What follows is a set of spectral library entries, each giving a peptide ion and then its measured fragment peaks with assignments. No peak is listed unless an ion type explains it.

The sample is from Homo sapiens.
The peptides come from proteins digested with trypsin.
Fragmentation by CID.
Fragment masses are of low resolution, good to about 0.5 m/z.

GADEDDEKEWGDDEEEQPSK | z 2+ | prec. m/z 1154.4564
[331.3]=14 y3+
[442.3]=19 y4-NH3+
[588.4]=12 y5+
[714.4]=12 b7-H2O+
[717.5]=13 y6+
[732.4]=17 b7+
[844.6]=14 y14-H2O++
[846.5]=37 y7+
[847.5]=12 y7+ iso1
[860.5]=15 b8+
[911.0]=22 y15++
[961.6]=58 y8+
[962.6]=13 y8+ iso1
[968.5]=15 y16++
[971.5]=29 b9-H2O+
[972.5]=14 b9-H2O+ iso1
[989.5]=61 b9+
[990.5]=22 b9+ iso1
[1024.0]=12 y17-H2O++
[1032.9]=23 y17++
[1076.5]=17 y9+
[1133.6]=93 y10+
[1134.6]=37 y10+ iso1
[1175.5]=31 b10+
[1176.5]=15 b10+ iso1
[1232.6]=12 b11+
[1319.6]=100 y11+
[1320.6]=52 y11+ iso1
[1347.6]=38 b12+
[1348.6]=22 b12+ iso1
[1430.6]=22 y12-H2O+
[1448.6]=63 y12+
[1449.6]=35 y12+ iso1
[1462.6]=32 b13+
[1463.6]=20 b13+ iso1
[1576.7]=28 y13+
[1577.7]=20 y13+ iso1
[1591.6]=11 b14+
[1705.7]=19 y14+
[1706.7]=13 y14+ iso1
[1720.6]=11 b15+
[1849.6]=23 b16+
[1850.6]=19 b16+ iso1
[1977.7]=45 b17+
[1978.8]=42 b17+ iso1
Confidence in the match: 0.99